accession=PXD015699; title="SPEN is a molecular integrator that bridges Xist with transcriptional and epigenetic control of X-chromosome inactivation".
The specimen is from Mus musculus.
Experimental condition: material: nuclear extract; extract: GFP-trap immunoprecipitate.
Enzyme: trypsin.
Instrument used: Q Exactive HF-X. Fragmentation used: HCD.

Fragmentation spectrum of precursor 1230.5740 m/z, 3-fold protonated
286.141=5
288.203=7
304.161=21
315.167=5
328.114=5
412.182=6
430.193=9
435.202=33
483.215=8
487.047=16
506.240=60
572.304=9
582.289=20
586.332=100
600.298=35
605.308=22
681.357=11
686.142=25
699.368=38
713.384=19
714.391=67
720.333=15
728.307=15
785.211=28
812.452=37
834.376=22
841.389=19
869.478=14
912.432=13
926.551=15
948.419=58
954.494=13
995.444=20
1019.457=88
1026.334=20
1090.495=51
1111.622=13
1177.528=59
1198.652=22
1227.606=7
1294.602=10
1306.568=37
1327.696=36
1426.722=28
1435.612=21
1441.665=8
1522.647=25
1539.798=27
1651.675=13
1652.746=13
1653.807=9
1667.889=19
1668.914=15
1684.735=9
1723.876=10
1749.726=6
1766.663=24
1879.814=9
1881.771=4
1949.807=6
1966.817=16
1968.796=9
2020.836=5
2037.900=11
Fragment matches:
304.16  y2
435.20  y3
506.24  y4
605.31  y5
720.33  y6
834.38  y7
948.42  y8
1019.46  y9
1090.50  y10
1177.53  y11
1306.57  y12
1435.61  y13
1522.65  y14
1651.68  y15
1879.81  y17
1966.82  y18
600.30  b7
699.37  b8
812.45  b9
869.48  b10
1723.88  b18
1949.81  y18-NH3
2020.84  y19-NH3
582.29  b7-H2O
681.36  b8-H2O
572.30  a7
286.14  int. GLD
315.17  int. SGGL
Leading candidate: VSGGLDAVLGPSDEELLASLDESEESAANNDVAMER
Assignment confidence: 0.99
Modifications: none
Chemical formula: C151H245N41O64S
Monoisotopic mass: 3688.6898 Da
Error: +2.8 ppm
Intensity explained: 52%
Bond coverage: 20 of 35
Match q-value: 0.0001
Protein: RecQ-mediated genome instability protein 1 (Rmi1, Q9D4G9)
Stretches of unproven order: V1-A7, P11-A18, L20-D21, E35-R36